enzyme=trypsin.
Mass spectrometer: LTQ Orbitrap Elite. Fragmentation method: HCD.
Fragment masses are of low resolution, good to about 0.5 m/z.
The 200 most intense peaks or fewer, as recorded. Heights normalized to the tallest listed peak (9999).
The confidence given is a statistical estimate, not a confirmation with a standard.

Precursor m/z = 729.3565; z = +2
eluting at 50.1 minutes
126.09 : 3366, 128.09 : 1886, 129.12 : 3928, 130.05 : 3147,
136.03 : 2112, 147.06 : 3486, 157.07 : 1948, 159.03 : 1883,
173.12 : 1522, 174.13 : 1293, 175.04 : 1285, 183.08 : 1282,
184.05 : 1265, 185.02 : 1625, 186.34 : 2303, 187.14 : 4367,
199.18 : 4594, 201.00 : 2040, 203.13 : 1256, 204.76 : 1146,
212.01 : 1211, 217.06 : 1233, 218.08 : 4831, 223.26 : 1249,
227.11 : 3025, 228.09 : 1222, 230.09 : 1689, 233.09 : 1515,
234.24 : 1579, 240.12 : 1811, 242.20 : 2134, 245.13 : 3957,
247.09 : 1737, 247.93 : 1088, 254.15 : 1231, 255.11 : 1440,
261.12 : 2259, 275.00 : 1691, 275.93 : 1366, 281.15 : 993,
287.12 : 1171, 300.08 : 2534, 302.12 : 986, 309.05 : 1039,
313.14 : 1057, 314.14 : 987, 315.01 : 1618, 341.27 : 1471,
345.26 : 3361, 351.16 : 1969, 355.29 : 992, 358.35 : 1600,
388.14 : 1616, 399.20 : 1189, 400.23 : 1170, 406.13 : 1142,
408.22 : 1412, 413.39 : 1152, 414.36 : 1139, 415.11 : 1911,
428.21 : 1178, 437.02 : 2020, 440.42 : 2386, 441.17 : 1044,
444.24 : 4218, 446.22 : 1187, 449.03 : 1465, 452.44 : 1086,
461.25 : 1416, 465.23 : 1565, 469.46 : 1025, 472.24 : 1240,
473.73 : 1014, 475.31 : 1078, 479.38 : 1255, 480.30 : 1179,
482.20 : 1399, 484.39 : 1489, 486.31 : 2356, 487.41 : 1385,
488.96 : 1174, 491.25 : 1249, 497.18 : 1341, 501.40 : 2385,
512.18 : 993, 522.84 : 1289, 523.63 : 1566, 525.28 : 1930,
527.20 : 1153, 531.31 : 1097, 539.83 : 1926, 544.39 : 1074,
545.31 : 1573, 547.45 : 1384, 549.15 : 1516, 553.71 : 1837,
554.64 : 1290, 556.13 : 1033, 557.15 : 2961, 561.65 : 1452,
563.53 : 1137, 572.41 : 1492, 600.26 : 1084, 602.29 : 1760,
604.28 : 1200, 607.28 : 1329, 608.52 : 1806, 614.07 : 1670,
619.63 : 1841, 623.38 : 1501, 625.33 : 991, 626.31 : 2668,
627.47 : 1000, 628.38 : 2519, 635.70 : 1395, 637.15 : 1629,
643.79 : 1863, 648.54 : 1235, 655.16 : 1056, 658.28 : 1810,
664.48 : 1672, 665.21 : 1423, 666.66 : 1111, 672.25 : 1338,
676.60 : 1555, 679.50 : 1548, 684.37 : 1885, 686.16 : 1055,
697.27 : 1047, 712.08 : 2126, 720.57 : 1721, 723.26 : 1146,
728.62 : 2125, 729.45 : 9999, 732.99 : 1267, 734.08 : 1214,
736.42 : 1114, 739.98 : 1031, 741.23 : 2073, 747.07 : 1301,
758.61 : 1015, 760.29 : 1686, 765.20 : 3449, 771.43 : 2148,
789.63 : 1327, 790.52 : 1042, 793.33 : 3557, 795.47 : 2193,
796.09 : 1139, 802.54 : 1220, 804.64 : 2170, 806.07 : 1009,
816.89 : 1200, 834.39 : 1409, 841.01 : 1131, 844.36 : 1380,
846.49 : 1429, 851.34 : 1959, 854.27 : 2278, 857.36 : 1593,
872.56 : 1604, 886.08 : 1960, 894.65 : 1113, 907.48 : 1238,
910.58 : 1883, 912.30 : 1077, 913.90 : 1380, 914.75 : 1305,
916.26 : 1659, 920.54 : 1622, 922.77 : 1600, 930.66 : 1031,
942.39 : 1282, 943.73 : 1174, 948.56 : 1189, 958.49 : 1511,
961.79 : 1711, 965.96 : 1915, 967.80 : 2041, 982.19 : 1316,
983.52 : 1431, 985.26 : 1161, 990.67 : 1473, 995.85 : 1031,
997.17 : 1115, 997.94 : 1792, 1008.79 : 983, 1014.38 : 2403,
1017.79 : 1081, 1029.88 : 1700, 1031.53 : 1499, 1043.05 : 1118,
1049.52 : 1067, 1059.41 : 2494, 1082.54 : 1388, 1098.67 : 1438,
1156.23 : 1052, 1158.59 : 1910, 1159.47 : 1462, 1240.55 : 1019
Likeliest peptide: DALDLHWYPEAK, probability 99%
Modifications: none
Calculated mass: 1456.6987 Da
Matched intensity: 11%
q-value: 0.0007
Source protein: cellulase (Ccel_0429, B8I5Z5)
Precursor neutral mass: 1456.698 Da
Residues the ladder does not order: D1-L3, L5-H6, P9-E10
Peak annotations: immonium Y (136.03) | y1 (147.06) | y2 (218.08) | b3 (300.08) | b4 (415.11) | y4 (444.24) | y5 (607.28) | b6 (665.21) | prec-H2O 2+ (720.57) | y6 (793.33) | b7 (851.34) | b8 (1014.38) | y9 (1158.59) | y9 isotope (1159.47) | b10 (1240.55)